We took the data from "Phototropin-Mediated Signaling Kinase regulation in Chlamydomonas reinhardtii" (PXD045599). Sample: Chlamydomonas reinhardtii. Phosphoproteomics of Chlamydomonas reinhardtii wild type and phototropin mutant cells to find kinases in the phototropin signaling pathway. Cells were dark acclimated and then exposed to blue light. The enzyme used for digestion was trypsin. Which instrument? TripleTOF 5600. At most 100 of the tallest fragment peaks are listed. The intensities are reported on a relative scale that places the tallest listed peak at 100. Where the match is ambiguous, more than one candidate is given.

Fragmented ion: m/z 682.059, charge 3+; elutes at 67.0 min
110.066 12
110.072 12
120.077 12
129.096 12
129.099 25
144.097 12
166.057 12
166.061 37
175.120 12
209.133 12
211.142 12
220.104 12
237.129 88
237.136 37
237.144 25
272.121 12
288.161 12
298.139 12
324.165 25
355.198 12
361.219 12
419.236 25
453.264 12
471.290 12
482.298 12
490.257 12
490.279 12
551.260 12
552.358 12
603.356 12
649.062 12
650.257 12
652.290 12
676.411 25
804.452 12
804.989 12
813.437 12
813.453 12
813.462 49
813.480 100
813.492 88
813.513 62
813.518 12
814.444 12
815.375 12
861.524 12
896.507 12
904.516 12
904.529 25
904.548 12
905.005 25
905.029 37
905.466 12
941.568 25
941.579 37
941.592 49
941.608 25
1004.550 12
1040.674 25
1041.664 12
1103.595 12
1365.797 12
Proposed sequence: VHSLANGPEVVKPLLEVSR 99%
Mods: none
Bond coverage: 10 of 18
Protein: Uncharacterized protein (CHLRE_06g294950v5, A0A2K3DQI2)
Position in protein: 198-216
Taxon: Chlamydomonas reinhardtii
Cleavage: one end was not made by the enzyme
Labelled peaks:
- 175.120: y1 +R
- 361.219: y3 +VS
- 490.257: y4 +E
- 603.356: y5 +L
- 813.480: y7 +PL
- 941.579: y8 +K
- 471.290: y8++
- 1365.797: y12
- 804.452: y15++ +ANG
- 904.516: y17++ +SL
- 237.136: b2 +VH
- 324.165: b3 +S
- 1103.595: b11
- 110.066: b2-H2O++
- 419.236: b4-H2O
- 490.279: b5-H2O
- 110.072: immonium H